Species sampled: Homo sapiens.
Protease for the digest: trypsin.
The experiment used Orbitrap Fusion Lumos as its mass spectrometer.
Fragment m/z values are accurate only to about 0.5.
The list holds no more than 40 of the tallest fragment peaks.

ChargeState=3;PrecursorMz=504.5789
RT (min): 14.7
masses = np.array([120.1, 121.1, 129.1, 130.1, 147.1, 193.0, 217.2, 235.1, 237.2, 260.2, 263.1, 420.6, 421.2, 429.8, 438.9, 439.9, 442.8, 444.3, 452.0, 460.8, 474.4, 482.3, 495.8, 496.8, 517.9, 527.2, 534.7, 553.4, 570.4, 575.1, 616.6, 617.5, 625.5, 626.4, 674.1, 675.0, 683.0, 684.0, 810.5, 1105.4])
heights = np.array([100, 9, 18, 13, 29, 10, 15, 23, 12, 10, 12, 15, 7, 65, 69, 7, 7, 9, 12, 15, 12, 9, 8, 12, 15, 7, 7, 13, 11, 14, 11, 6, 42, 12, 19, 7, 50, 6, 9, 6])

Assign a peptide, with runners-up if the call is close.
FDTNSHNHDALLK [99%]

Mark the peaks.
120.1	imm F
129.1	y1-H2O
147.1	y1
235.1	a2
260.2	y2
263.1	b2
444.3	y4
474.4	y8(2+)
517.9	y9(2+)
534.7	b9(2+)
570.4	b10(2+)
575.1	y10(2+)
625.5	y11(2+)
683.0	y12(2+)
810.5	y7

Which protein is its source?
Chorionic somatomammotropin hormone-like 1 (CSHL1, Q14406), residues 177 to 189 (other genes whose proteins hold it: 2).

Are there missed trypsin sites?
No, none.